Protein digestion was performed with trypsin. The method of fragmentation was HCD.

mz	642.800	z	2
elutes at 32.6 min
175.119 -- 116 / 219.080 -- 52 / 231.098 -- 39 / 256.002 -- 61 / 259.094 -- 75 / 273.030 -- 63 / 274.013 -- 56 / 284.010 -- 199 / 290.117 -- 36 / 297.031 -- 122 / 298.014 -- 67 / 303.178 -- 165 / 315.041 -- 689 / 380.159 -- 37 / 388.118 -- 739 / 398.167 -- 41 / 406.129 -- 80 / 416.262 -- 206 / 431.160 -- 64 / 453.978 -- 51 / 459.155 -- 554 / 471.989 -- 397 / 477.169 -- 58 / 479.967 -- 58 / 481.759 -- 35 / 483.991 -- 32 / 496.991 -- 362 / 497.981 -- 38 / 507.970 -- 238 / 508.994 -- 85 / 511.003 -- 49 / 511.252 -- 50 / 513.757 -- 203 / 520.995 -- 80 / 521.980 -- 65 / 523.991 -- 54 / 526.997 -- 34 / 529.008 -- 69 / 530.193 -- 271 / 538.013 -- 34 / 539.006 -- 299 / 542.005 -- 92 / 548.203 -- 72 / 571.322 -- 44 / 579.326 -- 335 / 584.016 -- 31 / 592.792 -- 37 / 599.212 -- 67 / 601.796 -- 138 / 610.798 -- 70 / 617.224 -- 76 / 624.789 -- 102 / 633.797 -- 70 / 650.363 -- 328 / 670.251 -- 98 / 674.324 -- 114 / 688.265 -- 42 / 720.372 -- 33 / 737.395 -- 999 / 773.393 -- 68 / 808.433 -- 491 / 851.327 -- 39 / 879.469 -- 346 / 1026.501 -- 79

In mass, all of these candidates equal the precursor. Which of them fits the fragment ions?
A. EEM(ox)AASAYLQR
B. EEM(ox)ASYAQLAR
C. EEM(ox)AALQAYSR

A.

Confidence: 99%
Labelled peaks: {"y1": 175.119, "y2": 303.178, "y3": 416.262, "y4": 579.326, "y5": 650.363, "y6": 737.395, "y7": 808.433, "y8": 879.469, "y9": 1026.501, "y9++": 513.757, "b2": 259.094, "b3": 406.129, "b4": 477.169, "b5": 548.203, "y6-NH3": 720.372, "y9-CH4SO++": 481.759, "b3-H2O": 388.118, "b4-H2O": 459.155, "b5-H2O": 530.193, "b6-H2O": 617.224, "b7-H2O": 688.265, "b8-H2O": 851.327, "a2": 231.098, "precursor-CH4SO++": 610.798, "precursor-H2O++": 633.797, "internal M(ox)A": 219.080, "internal M(ox)AA": 290.117}